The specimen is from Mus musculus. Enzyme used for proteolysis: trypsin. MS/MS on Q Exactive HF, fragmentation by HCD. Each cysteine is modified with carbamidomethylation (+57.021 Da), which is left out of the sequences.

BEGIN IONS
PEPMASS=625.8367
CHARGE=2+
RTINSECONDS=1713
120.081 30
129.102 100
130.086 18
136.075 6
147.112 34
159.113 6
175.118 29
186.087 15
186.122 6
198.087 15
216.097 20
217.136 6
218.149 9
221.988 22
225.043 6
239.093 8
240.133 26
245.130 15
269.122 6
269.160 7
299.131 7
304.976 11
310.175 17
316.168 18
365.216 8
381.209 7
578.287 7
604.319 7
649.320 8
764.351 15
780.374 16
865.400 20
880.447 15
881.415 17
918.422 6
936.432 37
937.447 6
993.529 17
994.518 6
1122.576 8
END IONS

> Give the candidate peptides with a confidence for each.
KELSANTAAFAK
P(correct): 0.99
Other possibilities: none found

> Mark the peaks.
120.081 [immonium F], 129.102 [y1-H2O], 130.086 [y1-NH3], 147.112 [y1], 218.149 [y2], 240.133 [b2-H2O], 365.216 [y3], 880.447 [y9], 993.529 [y10], 1122.576 [y11]
Probable second peptide in the scan: AGSVATCQAVMR (2+, m/z 625.80): 175.118 [y1], 216.097 [b3], 604.319 [y5], 764.351 [y6], 865.400 [y7], 936.432 [y8]